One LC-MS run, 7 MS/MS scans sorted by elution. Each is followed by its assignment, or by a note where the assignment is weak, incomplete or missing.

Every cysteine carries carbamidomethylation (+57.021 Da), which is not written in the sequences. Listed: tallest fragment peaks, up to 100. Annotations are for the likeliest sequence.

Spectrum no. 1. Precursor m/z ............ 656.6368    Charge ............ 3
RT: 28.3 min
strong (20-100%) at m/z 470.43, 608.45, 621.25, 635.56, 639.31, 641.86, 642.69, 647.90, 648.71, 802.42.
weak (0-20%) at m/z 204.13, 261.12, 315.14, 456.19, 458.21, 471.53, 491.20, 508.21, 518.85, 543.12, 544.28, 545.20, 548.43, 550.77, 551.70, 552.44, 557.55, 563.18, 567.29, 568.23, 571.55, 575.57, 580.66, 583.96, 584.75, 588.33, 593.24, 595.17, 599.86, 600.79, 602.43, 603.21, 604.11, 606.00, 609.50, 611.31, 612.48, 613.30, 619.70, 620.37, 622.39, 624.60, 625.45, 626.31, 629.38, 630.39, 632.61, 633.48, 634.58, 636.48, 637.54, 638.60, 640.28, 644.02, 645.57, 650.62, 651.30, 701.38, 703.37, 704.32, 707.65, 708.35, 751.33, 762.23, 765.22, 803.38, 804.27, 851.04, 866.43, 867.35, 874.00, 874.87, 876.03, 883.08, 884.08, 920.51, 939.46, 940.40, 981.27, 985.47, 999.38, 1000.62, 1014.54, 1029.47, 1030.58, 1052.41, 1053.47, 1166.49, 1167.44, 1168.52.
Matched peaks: 204.13 is y2 +GK, 708.35 is y6, 765.22 is y7 +G, 866.43 is y8 +T, 1029.47 is y9 +Y, 1166.49 is y10 +H, 583.96 is y10^2+, 703.37 is b6, 802.42 is b7 +V, 939.46 is b8 +H, 470.43 is b8^2+, 551.70 is b9^2+ +Y, 704.32 is b12^2+ +TGM[+15.9949], 883.08 is b15^2+ +LED, 593.24 is b10-H2O^2+, 315.14 is a3, 650.62 is precursor-H2O^3+, 803.38 is b7 M+1, 867.35 is y8 M+1, 940.40 is b8 M+1, 1030.58 is y9 M+1
Proposed peptide: RGQ[+0.9840]TCVVHYTGM[+15.9949]LEDGK
Confidence in the match: fairly confident, 90%
Calculated monoisotopic mass: 1966.8877 Da
Measured neutral mass: 1966.889 Da

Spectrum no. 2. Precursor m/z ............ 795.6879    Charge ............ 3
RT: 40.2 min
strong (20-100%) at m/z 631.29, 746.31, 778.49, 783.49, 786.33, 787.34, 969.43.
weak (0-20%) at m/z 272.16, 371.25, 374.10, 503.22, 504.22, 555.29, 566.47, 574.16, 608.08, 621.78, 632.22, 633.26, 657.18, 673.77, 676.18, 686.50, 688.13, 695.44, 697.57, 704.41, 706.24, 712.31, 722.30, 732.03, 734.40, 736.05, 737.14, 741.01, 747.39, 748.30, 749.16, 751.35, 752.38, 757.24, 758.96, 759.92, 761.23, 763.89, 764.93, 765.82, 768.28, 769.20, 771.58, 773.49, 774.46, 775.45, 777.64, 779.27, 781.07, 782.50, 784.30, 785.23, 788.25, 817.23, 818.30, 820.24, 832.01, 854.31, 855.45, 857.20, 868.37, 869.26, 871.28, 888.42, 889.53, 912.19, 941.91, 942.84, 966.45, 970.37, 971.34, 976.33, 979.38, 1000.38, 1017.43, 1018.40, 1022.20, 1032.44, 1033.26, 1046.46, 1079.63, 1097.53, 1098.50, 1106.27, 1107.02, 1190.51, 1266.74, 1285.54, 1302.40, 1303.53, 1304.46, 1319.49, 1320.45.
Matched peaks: 503.22 is y4, 631.29 is y6 +GA, 746.31 is y7 +N[+0.9840], 817.23 is y8 +A, 888.42 is y9 +A, 1017.43 is y10 +E, 657.18 is b6, 786.33 is b7 +E, 1000.38 is y10-NH3, 768.28 is b7-H2O, 504.22 is y4 M+1, 632.22 is y6 M+1, 747.39 is y7 M+1, 889.53 is y9 M+1, 1018.40 is y10 M+1
Proposed peptide: M[+15.9949]EPDPAEPPSTTVEAAN[+0.9840]GAEQAR
Confidence in the match: leaning, 75%
Close rivals: MEP[+15.9949]DPAEPPSTTVEAAN[+0.9840]GAEQAR (doubtful, 5%); MEPDP[+15.9949]AEPPSTTVEAAN[+0.9840]GAEQAR (doubtful, 5%)
The fragments leave the site open.
Measured neutral mass: 2384.042 Da

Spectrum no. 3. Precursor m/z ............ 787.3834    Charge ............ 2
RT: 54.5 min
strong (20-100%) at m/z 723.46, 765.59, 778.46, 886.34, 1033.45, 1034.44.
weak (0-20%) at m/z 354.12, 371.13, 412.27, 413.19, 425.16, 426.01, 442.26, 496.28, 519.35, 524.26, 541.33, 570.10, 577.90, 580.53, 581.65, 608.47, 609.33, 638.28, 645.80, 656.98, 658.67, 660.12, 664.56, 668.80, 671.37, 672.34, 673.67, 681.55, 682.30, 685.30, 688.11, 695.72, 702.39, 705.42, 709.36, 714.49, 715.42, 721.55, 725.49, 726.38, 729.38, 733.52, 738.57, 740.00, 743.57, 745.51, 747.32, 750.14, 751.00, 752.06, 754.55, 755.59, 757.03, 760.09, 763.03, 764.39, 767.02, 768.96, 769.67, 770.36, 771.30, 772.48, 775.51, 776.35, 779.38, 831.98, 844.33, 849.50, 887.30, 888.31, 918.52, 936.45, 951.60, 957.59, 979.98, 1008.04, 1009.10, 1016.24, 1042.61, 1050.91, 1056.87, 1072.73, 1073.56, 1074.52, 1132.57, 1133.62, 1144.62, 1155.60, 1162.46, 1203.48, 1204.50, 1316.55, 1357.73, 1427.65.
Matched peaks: no assignments
Proposed peptide: not identified
Measured neutral mass: 1572.752 Da

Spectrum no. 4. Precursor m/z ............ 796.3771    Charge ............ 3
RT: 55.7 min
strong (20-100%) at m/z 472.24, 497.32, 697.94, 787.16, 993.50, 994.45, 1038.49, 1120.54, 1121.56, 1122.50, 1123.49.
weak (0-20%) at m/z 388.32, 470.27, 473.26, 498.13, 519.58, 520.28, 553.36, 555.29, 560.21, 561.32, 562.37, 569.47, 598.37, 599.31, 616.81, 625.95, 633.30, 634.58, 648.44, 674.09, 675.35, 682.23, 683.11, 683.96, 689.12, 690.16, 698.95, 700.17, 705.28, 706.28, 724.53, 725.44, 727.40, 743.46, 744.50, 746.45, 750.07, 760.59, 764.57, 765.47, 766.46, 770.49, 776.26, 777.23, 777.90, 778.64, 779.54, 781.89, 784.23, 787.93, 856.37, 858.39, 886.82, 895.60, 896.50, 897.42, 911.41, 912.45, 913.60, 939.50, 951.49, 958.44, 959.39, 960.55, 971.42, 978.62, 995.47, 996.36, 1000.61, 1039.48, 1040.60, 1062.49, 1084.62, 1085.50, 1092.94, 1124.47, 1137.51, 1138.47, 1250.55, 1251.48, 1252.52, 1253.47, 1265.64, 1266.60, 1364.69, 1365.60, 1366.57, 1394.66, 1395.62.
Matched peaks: no assignments
Proposed peptide: not identified
Measured neutral mass: 2386.109 Da

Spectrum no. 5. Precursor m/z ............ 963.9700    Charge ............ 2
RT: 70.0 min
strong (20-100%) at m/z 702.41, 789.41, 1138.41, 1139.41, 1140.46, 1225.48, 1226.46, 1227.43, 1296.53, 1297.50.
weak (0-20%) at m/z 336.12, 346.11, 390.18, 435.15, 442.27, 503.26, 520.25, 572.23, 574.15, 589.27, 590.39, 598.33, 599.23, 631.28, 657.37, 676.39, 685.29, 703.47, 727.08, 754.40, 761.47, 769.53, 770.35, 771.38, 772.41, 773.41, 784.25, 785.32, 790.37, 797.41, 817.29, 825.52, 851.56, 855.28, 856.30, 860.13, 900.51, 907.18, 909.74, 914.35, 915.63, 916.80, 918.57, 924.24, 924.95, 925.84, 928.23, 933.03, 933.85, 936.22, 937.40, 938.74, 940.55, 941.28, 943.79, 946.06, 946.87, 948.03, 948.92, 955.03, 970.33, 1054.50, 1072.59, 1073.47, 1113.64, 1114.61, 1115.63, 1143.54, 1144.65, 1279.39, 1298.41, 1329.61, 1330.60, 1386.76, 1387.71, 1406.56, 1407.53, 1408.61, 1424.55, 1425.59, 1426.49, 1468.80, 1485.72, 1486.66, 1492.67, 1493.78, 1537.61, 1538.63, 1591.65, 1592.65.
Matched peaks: no assignments
Proposed peptide: unknown
Measured neutral mass: 1925.925 Da

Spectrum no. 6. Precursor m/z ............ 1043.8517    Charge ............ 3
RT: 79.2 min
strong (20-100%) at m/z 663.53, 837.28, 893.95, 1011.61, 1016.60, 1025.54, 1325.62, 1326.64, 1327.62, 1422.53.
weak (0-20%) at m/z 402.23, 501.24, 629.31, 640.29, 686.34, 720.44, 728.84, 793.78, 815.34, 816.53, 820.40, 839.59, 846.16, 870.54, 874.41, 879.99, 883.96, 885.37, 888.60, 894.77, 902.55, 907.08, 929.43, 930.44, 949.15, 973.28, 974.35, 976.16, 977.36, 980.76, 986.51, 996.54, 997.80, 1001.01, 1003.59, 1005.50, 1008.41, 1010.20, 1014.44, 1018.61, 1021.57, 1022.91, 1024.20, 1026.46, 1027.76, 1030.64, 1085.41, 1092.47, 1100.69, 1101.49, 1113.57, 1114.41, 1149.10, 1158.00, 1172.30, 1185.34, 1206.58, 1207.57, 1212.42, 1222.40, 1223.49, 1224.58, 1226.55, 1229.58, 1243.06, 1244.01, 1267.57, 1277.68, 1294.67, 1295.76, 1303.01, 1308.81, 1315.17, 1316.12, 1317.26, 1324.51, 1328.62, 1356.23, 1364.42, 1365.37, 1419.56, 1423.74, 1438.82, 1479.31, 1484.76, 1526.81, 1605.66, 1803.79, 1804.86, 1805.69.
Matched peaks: 402.23 is y3 +QVR, 501.24 is y4 +V, 629.31 is y5 +Q, 686.34 is y6 +G, 815.34 is y7 +E, 930.44 is y8 +N[+0.9840], 1114.41 is y10 +AL, 1229.58 is y11 +D, 1326.64 is y12 +P, 720.44 is y13^2+ +L, 1526.81 is y14 +S, 1224.58 is y21^2+, 1324.51 is y23^2+ +AE, 1422.53 is y25^2+ +PV, 728.84 is b13^2+, 846.16 is b15^2+ +FS, 1803.79 is b16 +L, 902.55 is b16^2+, 1008.41 is b18^2+ +PD, 1100.69 is b20^2+ +AL, 1158.00 is b21^2+ +N[+0.9840], 1222.40 is b22^2+ +E, 1315.17 is b24^2+ +GQ, 1025.54 is y9-H2O, 1149.10 is b21-H2O^2+, 816.53 is y7 M+1, 1804.86 is b16 M+1
Proposed peptide: NGNPVAENFRVEEFSLPDALN[+0.9840]EGQVQVR
Confidence in the match: fairly confident, 95%
Calculated monoisotopic mass: 3128.5163 Da
Measured neutral mass: 3128.533 Da

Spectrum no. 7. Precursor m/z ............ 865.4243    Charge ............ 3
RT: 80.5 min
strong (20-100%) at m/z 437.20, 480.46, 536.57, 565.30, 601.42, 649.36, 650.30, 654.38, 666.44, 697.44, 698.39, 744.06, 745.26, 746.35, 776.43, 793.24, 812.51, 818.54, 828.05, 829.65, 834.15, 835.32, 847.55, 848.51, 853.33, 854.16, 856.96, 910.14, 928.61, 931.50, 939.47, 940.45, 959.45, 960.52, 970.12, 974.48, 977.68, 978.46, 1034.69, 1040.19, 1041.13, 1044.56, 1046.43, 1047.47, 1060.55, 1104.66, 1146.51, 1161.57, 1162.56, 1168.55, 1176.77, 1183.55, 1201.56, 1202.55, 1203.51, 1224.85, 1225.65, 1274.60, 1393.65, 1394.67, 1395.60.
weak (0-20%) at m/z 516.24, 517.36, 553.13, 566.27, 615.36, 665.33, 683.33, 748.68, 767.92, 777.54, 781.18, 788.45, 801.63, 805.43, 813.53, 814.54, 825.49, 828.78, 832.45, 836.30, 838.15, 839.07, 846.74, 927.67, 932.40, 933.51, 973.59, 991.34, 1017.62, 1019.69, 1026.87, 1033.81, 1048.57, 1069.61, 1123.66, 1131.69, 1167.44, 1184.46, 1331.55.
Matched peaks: 776.43 is y6, 939.47 is y7 +Y, 1183.55 is y9 +DE, 1393.65 is y11 +PI, 697.44 is y11^2+, 818.54 is y13^2+ +IE, 973.59 is y15^2+ +YM[+15.9949], 437.20 is b4, 649.36 is b6 +VI, 812.51 is b7 +Y, 959.45 is b8 +M[+15.9949], 480.46 is b8^2+, 1201.56 is b10 +IE, 601.42 is b10^2+, 910.14 is b15^2+, 1224.85 is b20^2+, 931.50 is a8, 1044.56 is a9, 777.54 is y6 M+1, 813.53 is b7 M+1, 1184.46 is y9 M+1, 1202.55 is b10 M+1, 1394.67 is y11 M+1
Proposed peptide: HGLEVIYM[+15.9949]IEPIDEYCVQ[+0.9840]QLK
Confidence in the match: tentative, 50%
Close rivals: HGLEVIYM[+15.9949]IEPIDEYCVQQ[+0.9840]LK (tentative, 40%)
The fragments leave the site open.
Measured neutral mass: 2593.251 Da

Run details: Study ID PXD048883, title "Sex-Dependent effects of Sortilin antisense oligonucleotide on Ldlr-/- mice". The sample analysed here came from Mus musculus. Sample details: material: aortic arch; genotype: Ldlr knockout; medium: high-fat diet; time: 15 weeks of treatment; treatment: control antisense oligonucleotide (ASO-CT). The proteins had been digested by trypsin. The peptide ions were fragmented by CID; the mass spectrometer was Orbitrap Fusion Lumos. Fragments were measured at unit resolution, so match them within 0.5 m/z.